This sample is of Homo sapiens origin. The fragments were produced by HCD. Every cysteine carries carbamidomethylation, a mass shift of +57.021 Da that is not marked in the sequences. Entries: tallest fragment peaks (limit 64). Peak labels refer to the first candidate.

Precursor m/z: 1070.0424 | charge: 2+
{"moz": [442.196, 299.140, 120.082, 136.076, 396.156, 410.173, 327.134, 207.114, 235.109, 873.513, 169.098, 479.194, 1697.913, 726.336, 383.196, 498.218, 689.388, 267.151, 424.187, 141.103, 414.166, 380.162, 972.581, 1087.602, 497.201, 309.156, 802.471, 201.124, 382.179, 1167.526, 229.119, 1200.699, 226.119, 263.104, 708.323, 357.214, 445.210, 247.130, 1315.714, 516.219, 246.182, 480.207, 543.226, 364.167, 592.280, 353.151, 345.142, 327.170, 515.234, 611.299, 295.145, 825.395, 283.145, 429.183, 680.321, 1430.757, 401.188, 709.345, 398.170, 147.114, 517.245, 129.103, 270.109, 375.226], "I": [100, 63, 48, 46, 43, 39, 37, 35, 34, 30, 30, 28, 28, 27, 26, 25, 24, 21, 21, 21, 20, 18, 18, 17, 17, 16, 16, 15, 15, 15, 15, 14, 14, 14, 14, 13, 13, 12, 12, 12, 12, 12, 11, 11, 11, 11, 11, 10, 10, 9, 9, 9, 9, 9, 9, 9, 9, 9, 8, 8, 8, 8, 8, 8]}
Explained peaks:
129.103: y1-H2O
141.103: a2
147.114: y1
169.098: b2
226.119: b3
246.182: y2
270.109: DPG internal
309.156: b4-H2O
327.170: b4
345.142: AGTD internal
357.214: y3-H2O
375.226: y3
383.196: DPGL internal
424.187: b5-H2O
442.196: b5
689.388: y6
709.345: b8
802.471: y7
873.513: y8
972.581: y9
1087.602: y10
1167.526: b12
1200.699: y11
1315.714: y12
1430.757: y13
1697.913: y16
Plausible peptides:
1. PAGTDPGLDDLDVALSNLEVK (confidence 90%)
Modifications: none
Precursor error: -1.9 ppm
Intensity explained: 40%
Cleavages seen: 15 of 20
Observed mass: 2138.070 Da